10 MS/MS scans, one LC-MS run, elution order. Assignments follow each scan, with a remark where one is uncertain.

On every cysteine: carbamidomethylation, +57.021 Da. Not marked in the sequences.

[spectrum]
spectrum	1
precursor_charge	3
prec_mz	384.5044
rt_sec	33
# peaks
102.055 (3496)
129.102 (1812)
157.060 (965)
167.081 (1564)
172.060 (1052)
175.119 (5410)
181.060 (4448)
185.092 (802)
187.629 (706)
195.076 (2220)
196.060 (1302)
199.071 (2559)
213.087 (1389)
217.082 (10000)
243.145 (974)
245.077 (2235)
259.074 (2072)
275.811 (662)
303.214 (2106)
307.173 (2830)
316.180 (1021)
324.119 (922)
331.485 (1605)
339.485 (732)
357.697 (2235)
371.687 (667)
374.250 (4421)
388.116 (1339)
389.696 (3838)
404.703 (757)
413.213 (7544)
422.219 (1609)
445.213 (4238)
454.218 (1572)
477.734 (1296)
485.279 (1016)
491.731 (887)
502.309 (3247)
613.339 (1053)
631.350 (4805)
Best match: DEEM[+15.9949]EQAKR (confidence 99%)
Elemental formula: C44H74N14O20S
Cleavages seen: 7 of 8
Residues the ladder does not order: D1-E2
Peak annotations: {"175.119": "y_1", "303.214": "y_2", "374.250": "y_3", "187.629": "y_3^2", "502.309": "y_4", "631.350": "y_5", "316.180": "y_5^2", "389.696": "y_6^2", "454.218": "y_7^2", "245.077": "b_2", "485.279": "y_4-NH3", "243.145": "y_4-NH3^2", "613.339": "y_5-H2O", "307.173": "y_5-H2O^2", "357.697": "y_6-CH4SO^2", "422.219": "y_7-CH4SO^2", "445.213": "y_7-H2O^2", "217.082": "a_2", "102.055": "immonium E"}

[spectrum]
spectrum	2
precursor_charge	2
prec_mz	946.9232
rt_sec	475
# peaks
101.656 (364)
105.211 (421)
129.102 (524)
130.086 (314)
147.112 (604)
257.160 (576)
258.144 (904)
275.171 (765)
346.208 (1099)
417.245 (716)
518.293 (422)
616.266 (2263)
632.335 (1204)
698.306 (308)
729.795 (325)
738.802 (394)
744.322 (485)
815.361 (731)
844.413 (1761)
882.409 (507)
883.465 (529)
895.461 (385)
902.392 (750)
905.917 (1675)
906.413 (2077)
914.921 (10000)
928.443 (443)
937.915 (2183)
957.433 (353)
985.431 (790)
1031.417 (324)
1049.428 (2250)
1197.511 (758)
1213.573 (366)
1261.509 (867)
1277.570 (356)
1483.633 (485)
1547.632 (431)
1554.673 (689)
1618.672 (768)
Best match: ERNTDQASM[+15.9949]PDNTAAQK (confidence 99%)
Elemental formula: C73H121N25O32S
Cleavages seen: 11 of 16
Residues the ladder does not order: E1-D5, P10-D11
Peak annotations: {"147.112": "y_1", "275.171": "y_2", "346.208": "y_3", "417.245": "y_4", "518.293": "y_5", "632.335": "y_6", "844.413": "y_8", "1277.570": "y_12", "616.266": "b_5", "744.322": "b_6", "815.361": "b_7", "902.392": "b_8", "1049.428": "b_9", "1261.509": "b_11", "738.802": "b_13^2", "1547.632": "b_14", "1618.672": "b_15", "129.102": "y_1-H2O", "130.086": "y_1-NH3", "257.160": "y_2-H2O", "258.144": "y_2-NH3", "1213.573": "y_12-CH4SO", "985.431": "b_9-CH4SO", "1031.417": "b_9-H2O", "1197.511": "b_11-CH4SO", "729.795": "b_13-H2O^2", "1483.633": "b_14-CH4SO", "1554.673": "b_15-CH4SO", "914.921": "p-CH4SO^2", "937.915": "p-H2O^2"}

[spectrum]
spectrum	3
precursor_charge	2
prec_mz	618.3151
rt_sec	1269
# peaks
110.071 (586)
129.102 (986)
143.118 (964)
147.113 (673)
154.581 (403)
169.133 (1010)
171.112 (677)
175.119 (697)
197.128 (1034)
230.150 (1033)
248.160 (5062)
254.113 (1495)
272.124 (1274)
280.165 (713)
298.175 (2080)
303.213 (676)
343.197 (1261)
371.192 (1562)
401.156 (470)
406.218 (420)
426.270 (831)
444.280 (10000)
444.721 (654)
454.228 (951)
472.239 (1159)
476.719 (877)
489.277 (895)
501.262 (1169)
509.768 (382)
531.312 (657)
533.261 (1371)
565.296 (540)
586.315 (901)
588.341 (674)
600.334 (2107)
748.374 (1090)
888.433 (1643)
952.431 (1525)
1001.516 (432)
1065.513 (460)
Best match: GLLGM[+15.9949]CVGEKR (confidence 99%)
Elemental formula: C50H90N16O16S2
Cleavages seen: 7 of 10
Residues the ladder does not order: G1-L2, G4-M5, G8-E9
Peak annotations: {"175.119": "y_1", "303.213": "y_2", "489.277": "y_4", "588.341": "y_5", "748.374": "y_6", "952.431": "y_8", "476.719": "y_8^2", "1065.513": "y_9", "533.261": "y_9^2", "171.112": "b_2", "888.433": "y_8-CH4SO", "444.721": "y_8-CH4SO^2", "1001.516": "y_9-CH4SO", "501.262": "y_9-CH4SO^2", "143.118": "a_2", "586.315": "p-CH4SO^2"}

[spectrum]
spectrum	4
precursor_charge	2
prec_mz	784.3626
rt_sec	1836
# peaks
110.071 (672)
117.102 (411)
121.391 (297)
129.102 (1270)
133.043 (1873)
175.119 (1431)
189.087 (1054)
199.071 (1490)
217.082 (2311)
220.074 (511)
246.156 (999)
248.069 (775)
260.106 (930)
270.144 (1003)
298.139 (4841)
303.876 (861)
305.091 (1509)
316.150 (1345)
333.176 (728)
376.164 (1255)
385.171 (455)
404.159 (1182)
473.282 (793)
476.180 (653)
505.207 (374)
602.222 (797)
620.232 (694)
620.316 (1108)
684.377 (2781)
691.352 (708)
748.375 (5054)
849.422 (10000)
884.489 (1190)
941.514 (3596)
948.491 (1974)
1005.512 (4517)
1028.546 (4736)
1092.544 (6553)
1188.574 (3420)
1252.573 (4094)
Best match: DTVCSGVTGAM[+15.9949]NLAR (confidence 99%)
Elemental formula: C61H106N20O24S2
Cleavages seen: 12 of 14
Residues the ladder does not order: D1-T2, N12-L13
Peak annotations: {"175.119": "y_1", "246.156": "y_2", "473.282": "y_4", "620.316": "y_5", "691.352": "y_6", "748.375": "y_7", "849.422": "y_8", "948.491": "y_9", "1005.512": "y_10", "1092.544": "y_11", "1252.573": "y_12", "217.082": "b_2", "316.150": "b_3", "476.180": "b_4", "620.232": "b_6", "684.377": "y_7-CH4SO", "884.489": "y_9-CH4SO", "941.514": "y_10-CH4SO", "1028.546": "y_11-CH4SO", "1188.574": "y_12-CH4SO", "199.071": "b_2-H2O", "298.139": "b_3-H2O", "602.222": "b_6-H2O", "189.087": "a_2", "220.074": "internal-CS-CO", "248.069": "internal-CS", "260.106": "internal-VC", "305.091": "internal-CSG", "404.159": "internal-VCSG", "133.043": "immonium C(cam)"}

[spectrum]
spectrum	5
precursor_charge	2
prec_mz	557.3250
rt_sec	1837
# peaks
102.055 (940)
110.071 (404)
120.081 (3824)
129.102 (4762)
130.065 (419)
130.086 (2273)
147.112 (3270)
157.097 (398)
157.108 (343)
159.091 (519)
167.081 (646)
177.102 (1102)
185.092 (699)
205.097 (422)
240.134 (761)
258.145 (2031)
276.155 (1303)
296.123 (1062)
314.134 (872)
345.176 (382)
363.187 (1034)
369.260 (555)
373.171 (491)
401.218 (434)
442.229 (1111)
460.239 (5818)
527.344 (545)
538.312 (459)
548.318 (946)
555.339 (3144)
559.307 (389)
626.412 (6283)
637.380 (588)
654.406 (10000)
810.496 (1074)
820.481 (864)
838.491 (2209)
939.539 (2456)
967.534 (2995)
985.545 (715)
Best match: RLVWVPSEK (confidence 99%)
Elemental formula: C52H84N14O13
Cleavages seen: 6 of 8
Residues the ladder does not order: R1-V3
Peak annotations: {"147.112": "y_1", "276.155": "y_2", "363.187": "y_3", "460.239": "y_4", "559.307": "y_5", "369.260": "b_3", "555.339": "b_4", "654.406": "b_5", "838.491": "b_7", "967.534": "b_8", "129.102": "y_1-H2O", "130.086": "y_1-NH3", "258.145": "y_2-H2O", "345.176": "y_3-H2O", "442.229": "y_4-H2O", "538.312": "b_4-NH3", "637.380": "b_5-NH3", "820.481": "b_7-H2O", "527.344": "a_4", "626.412": "a_5", "810.496": "a_7", "939.539": "a_8", "548.318": "p-H2O^2", "157.097": "internal-PS-CO", "167.081": "internal-PS-H2O", "185.092": "internal-PS", "296.123": "internal-PSE-H2O", "314.134": "internal-PSE", "102.055": "immonium E", "159.091": "immonium W"}

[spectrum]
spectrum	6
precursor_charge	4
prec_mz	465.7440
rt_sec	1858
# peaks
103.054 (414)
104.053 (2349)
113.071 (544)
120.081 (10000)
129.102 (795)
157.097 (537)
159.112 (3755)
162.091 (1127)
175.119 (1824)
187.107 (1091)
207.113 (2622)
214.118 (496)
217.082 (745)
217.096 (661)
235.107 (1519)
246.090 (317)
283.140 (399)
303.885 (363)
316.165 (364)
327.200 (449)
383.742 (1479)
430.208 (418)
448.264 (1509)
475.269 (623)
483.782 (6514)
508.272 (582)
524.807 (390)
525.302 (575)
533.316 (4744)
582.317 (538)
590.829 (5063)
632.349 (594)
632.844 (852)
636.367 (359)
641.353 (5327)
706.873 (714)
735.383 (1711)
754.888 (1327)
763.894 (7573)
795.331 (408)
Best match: FSVGGMTDVAEIKGHRR (confidence 99%)
Elemental formula: C79H130N26O24S
Cleavages seen: 13 of 16
Residues the ladder does not order: F1-S2, G14-R16
Peak annotations: {"175.119": "y_1", "525.302": "y_4", "327.200": "y_5^2", "383.742": "y_6^2", "448.264": "y_7^2", "483.782": "y_8^2", "533.316": "y_9^2", "590.829": "y_10^2", "641.353": "y_11^2", "706.873": "y_12^2", "735.383": "y_13^2", "763.894": "y_14^2", "235.107": "b_2", "795.331": "b_8", "508.272": "y_4-NH3", "636.367": "y_5-NH3", "475.269": "y_8-NH3^2", "524.807": "y_9-NH3^2", "582.317": "y_10-NH3^2", "632.349": "y_11-H2O^2", "632.844": "y_11-NH3^2", "754.888": "y_14-H2O^2", "217.096": "b_2-H2O", "316.165": "b_3-H2O", "430.208": "b_5-H2O", "207.113": "a_2", "129.102": "internal-VG-CO", "157.097": "internal-VG", "159.112": "internal-SV-CO", "187.107": "internal-SV", "214.118": "internal-VGG", "217.082": "internal-TD", "246.090": "internal-GGM", "104.053": "immonium M", "120.081": "immonium F"}

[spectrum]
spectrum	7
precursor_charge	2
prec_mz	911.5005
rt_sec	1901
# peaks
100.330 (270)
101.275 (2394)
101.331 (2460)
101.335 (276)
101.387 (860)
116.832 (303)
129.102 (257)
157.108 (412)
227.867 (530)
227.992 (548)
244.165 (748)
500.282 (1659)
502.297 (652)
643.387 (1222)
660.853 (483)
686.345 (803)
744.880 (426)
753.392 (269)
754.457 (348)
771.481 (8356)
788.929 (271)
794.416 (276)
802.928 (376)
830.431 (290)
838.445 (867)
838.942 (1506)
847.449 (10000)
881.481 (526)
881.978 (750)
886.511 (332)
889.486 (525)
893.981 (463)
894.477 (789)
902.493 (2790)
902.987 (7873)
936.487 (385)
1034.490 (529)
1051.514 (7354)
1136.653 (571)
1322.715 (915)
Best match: RTLEGELHDLRGQVAK (confidence 99%)
Elemental formula: C77H132N26O25
Cleavages seen: 8 of 15
Residues the ladder does not order: R1-E4, G5-E6, L7-H8, L10-R11, G12-Q13
Peak annotations: {"502.297": "y_5", "771.481": "y_7", "886.511": "y_8", "1136.653": "y_10", "1322.715": "y_12", "500.282": "b_4", "686.345": "b_6", "936.487": "b_8", "1051.514": "b_9", "660.853": "b_11^2", "753.392": "b_13^2", "802.928": "b_14^2", "838.445": "b_15^2", "129.102": "y_1-H2O", "754.457": "y_7-NH3", "1034.490": "b_9-NH3", "744.880": "b_13-NH3^2", "794.416": "b_14-NH3^2", "902.493": "p-H2O^2", "902.987": "p-NH3^2", "838.942": "b_15^2 M+1"}

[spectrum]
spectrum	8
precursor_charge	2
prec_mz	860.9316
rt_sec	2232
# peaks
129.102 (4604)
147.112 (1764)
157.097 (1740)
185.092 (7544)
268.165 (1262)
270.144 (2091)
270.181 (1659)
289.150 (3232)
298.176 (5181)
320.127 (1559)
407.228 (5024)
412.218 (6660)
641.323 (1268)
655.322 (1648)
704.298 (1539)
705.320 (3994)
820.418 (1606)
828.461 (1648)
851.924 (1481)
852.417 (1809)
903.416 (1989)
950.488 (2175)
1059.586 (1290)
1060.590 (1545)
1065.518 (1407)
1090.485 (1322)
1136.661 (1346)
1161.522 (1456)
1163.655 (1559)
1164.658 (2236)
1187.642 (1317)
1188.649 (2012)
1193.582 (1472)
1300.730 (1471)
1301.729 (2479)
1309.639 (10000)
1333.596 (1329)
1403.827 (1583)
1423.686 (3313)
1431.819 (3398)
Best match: QDVGKFVELPGAEM[+15.9949]GK (confidence 60%)
Peak annotations: {"147.112": "y_1", "705.320": "y_7", "1193.582": "y_11", "129.102": "y_1-H2O", "641.323": "y_7-CH4SO", "851.924": "p-H2O^2", "852.417": "p-NH3^2"}

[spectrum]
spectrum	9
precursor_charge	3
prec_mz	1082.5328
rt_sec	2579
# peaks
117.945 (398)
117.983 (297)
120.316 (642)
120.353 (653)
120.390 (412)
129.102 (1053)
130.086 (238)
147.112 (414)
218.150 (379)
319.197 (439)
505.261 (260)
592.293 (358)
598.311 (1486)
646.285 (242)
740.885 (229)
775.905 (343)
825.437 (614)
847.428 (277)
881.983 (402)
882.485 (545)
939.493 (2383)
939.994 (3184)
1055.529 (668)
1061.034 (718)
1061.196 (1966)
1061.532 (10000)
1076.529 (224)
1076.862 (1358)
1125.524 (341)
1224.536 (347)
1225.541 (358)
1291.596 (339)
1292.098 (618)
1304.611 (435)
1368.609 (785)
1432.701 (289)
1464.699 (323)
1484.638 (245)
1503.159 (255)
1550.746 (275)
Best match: KPRPTRAEGSDVANAVLDGADCIM[+15.9949]LSGETAK (confidence 90%)
Elemental formula: C133H225N41O49S2
Cleavages seen: 11 of 30
Residues the ladder does not order: K1-D11, V12-A15, G19-D21, C22-L25, G27-E28
Peak annotations: {"147.112": "y_1", "218.150": "y_2", "319.197": "y_3", "505.261": "y_5", "592.293": "y_6", "1125.524": "y_10", "1368.609": "y_13", "598.311": "b_11^2", "775.905": "b_15^2", "825.437": "b_16^2", "881.983": "b_17^2", "939.493": "b_18^2", "1061.034": "b_21^2", "129.102": "y_1-H2O", "130.086": "y_1-NH3", "1061.532": "y_10-CH4SO", "1304.611": "y_13-CH4SO", "1550.746": "y_30-NH3^2", "1061.196": "p-CH4SO^3", "1076.529": "p-H2O^3", "1076.862": "p-NH3^3", "882.485": "b_17^2 M+1", "939.994": "b_18^2 M+1"}

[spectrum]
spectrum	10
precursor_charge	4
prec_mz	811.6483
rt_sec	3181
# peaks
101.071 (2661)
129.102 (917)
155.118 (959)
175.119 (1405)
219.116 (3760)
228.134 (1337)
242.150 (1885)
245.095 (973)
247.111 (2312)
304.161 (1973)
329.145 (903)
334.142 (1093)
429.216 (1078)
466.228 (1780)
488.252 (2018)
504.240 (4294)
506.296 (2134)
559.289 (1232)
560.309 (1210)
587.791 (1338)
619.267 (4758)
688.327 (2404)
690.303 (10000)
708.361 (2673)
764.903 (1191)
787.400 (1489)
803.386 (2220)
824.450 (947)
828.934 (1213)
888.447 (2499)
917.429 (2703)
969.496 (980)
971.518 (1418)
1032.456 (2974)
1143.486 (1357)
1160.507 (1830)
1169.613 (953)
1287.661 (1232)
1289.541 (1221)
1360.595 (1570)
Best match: M[+15.9949]VSLLQEKNDLQLQVQAEQDNLADAEER (confidence 99%)
Elemental formula: C134H223N39O52S
Cleavages seen: 18 of 27
Residues the ladder does not order: M1-V2, Q6-D10, V15-Q16, A17-E18, A25-E26
Peak annotations: {"175.119": "y_1", "304.161": "y_2", "504.240": "y_4", "619.267": "y_5", "690.303": "y_6", "803.386": "y_7", "917.429": "y_8", "1032.456": "y_9", "1160.507": "y_10", "1360.595": "y_12", "247.111": "b_2", "334.142": "b_3", "560.309": "b_5", "587.791": "b_10^2", "1287.661": "b_11", "708.361": "b_12^2", "764.903": "b_13^2", "828.934": "b_14^2", "1143.486": "y_10-NH3", "429.216": "b_4-H2O", "969.496": "b_17-NH3^2", "219.116": "a_2", "228.134": "internal-QV", "242.150": "internal-LQ", "329.145": "internal-QAE", "101.071": "immonium Q"}
Likely also present: KYTLPPGVDPTQVSSSLSPEGTLTVEAPM[+15.9949]PK (4+), giving y_4 488.252, b_4 506.296, y_5 559.289, y_6 688.327, y_7 787.400, y_8 888.447, b_9 971.518, b_11 1169.613

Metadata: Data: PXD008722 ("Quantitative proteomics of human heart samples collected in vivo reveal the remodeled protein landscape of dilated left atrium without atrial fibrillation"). Sample source (organism): Homo sapiens. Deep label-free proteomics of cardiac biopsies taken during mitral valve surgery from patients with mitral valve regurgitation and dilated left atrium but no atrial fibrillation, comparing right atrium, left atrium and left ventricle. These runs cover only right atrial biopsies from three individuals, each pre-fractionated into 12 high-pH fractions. Recorded for this sample: material: right atrium biopsy; clinical group: mitral valve regurgitation; fraction: 2. Digested with trypsin. Precursors were fragmented using HCD; instrument: Q Exactive.